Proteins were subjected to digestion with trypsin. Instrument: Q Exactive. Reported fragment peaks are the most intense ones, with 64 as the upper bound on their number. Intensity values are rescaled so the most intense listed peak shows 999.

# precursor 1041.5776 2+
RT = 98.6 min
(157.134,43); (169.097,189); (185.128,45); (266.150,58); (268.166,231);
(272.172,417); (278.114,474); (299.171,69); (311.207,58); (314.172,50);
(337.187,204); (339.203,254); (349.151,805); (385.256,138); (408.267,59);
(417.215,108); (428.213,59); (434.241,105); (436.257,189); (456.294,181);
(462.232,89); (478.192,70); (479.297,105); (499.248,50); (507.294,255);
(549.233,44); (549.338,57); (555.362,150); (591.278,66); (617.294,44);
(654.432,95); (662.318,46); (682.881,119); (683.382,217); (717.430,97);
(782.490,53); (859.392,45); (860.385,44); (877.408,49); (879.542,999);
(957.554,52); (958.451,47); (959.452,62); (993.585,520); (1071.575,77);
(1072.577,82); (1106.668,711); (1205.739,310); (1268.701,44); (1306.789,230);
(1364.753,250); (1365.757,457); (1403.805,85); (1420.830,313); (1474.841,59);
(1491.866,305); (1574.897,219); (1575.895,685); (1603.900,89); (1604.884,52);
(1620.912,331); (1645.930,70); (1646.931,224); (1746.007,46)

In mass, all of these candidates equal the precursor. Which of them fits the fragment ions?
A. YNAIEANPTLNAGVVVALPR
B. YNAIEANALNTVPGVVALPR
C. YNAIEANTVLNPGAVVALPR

Pick C, YNAIEANTVLNPGAVVALPR.

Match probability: 90%
Peak assignments:
- y9, 879.54
- b3, 349.15
- y11, 1106.67
- y10, 993.59
- b2, 278.11
- y2, 272.17
- y16, 1620.91
- y14, 1420.83
- y12, 1205.74
- y15, 1491.87
- y13, 1306.79
- y4, 456.29
- y5, 555.36
- y3, 385.26
- a4, 434.24
- y6, 654.43
- b4, 462.23
- y14-NH3, 1403.81
- internal NAI, 299.17
- b5, 591.28
- b9-NH3, 959.45
- y15-NH3, 1474.84
- internal NAIE, 428.21
- y8, 782.49
- internal AIE, 314.17
- b8, 877.41
- b6, 662.32
- b8-H2O, 859.39
- internal AI, 185.13
- b8-NH3, 860.39
- internal AI-CO, 157.13